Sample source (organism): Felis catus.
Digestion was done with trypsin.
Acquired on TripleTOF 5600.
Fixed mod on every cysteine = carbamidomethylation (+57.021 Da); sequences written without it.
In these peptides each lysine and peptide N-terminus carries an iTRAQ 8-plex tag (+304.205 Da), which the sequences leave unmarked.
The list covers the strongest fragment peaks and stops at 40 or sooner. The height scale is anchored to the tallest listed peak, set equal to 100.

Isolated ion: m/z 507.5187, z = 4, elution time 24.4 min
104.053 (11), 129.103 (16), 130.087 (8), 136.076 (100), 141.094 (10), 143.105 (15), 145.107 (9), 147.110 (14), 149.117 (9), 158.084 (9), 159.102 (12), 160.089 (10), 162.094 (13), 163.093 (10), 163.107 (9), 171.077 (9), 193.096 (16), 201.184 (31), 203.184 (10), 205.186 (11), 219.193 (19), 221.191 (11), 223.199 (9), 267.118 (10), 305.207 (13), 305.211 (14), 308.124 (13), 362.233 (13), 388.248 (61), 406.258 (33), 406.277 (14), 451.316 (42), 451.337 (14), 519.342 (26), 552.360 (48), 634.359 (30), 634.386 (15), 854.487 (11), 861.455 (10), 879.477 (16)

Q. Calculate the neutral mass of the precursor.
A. It is 2026.046 Da, since (m/z − 1.00728) × 4 gives that value.

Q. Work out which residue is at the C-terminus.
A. Lysine, K.

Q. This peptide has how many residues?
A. 13 amino acid residues.

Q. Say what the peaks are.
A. 451.316 y1+, 552.360 y2+, 854.487 y5+, 406.258 b1+, 519.342 b2+, 634.359 b3+, 879.477 b6+, 861.455 b6-H2O+, 308.124 internal SGY, 104.053 imm. M, 136.076 imm. Y, 305.211 whole tag

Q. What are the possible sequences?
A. TLDTSGYMSSQTK
Match confidence: 0.99